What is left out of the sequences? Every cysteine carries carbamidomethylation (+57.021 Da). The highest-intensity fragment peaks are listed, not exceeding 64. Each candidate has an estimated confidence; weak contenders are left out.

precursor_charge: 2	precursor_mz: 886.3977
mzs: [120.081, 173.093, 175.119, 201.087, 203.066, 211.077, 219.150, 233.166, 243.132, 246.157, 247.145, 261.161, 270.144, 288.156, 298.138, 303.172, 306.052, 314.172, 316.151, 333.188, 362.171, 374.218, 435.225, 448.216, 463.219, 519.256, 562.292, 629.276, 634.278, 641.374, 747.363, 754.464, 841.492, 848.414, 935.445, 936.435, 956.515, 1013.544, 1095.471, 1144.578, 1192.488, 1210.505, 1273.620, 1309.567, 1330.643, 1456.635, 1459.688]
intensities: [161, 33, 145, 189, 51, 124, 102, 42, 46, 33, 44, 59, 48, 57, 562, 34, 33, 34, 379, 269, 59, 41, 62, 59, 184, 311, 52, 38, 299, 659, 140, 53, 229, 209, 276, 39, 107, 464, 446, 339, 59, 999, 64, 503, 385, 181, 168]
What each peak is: immonium F (120.081) | y1+ (175.119) | b2+ (203.066) | internal-FV-CO (219.150) | internal-LF-CO (233.166) | y2+ (246.157) | internal-FV (247.145) | internal-LF (261.161) | a3+ (288.156) | b3-H2O+ (298.138) | b3+ (316.151) | y3+ (333.188) | internal-FVD (362.171) | a4+ (435.225) | y4+ (448.216) | b4+ (463.219) | y5+ (519.256) | b5+ (562.292) | y6+ (634.278) | y7+ (747.363) | y8+ (848.414) | y9+ (935.445) | y10+ (1095.471) | y11-H2O+ (1192.488) | y11+ (1210.505) | y12+ (1309.567) | y13+ (1456.635)
Candidate sequences:
* DSLFVDCSTIDADSAR - confident, 99%
Chemical formula: C72H114N20O30S | Precursor mass error: +4.4 ppm | Bonds covered: 14 of 15 | Protein: 3-hydroxyisobutyrate dehydrogenase (mmsB, Q57CI4) | Location: 85-100
Likely co-fragmented peptide: AEIEGEMGDSLPGLQAR, charge 2, m/z 886.93; its peaks: b2+ (201.087) | b3+ (314.172) | y3+ (374.218) | b6+ (629.276) | y6+ (641.374) | y7+ (754.464) | y8+ (841.492) | y9+ (956.515) | y10+ (1013.544) | y11+ (1144.578) | y12+ (1273.620) | y13+ (1330.643) | y14+ (1459.688)

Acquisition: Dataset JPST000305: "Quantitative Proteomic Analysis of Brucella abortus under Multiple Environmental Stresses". Species sampled: Brucella abortus. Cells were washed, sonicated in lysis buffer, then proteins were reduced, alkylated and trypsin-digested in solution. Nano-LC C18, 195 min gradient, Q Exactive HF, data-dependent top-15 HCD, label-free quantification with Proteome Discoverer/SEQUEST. Recorded for this sample: strain: 104-M; material: cells. Digestion enzyme: trypsin.